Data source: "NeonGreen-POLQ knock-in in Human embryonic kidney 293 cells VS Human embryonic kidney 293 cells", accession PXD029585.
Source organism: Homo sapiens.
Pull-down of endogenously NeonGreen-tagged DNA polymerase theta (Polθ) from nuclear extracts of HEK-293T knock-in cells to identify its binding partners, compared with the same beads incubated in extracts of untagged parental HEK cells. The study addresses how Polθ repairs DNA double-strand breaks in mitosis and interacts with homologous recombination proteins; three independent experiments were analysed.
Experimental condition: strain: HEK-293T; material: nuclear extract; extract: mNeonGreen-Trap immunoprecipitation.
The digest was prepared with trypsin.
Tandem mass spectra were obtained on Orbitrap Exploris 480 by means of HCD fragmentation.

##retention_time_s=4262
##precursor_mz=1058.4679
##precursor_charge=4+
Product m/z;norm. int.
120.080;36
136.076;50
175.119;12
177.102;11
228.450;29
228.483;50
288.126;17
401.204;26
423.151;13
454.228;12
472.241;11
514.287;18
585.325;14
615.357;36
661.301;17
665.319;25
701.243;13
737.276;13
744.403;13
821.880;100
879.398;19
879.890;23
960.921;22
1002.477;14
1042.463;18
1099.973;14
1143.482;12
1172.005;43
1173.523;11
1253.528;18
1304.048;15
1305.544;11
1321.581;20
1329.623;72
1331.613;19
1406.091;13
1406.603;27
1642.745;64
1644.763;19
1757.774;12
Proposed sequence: LSEALAEDGSYNAVGFTYGSDYYDPSEPTEEEEPSKQR
Certainty: 0.99
Mods: none
Chemical formula: C183H264N44O72
Calculated mass: 4229.8349 Da
Share of listed intensity explained: 74%
Cleavages seen: 19 of 37
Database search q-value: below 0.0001
Organism: Homo sapiens
Measured neutral mass: 4229.842 Da
Order not fixed by the main ion series: L1-A4, E7-A13, G15-F16, P25-E27, P28-E30, P34-Q37
Peak assignments: 120.080 immonium F, 136.076 immonium Y, 175.119 y1, 401.204 b4, 423.151 int(DGSY), 514.287 b5, 585.325 b6, 615.357 y5, 665.319 y11²⁺, 744.403 y6, 821.880 y14²⁺, 879.398 y15²⁺, 960.921 y16²⁺, 1002.477 y8, 1042.463 y17²⁺, 1099.973 y18²⁺, 1143.482 y19²⁺, 1172.005 y20²⁺, 1253.528 y21²⁺, 1304.048 y22²⁺, 1321.581 b13, 1329.623 y11, 1406.091 y24²⁺, 1406.603 y24²⁺ isotope, 1642.745 y14, 1757.774 y15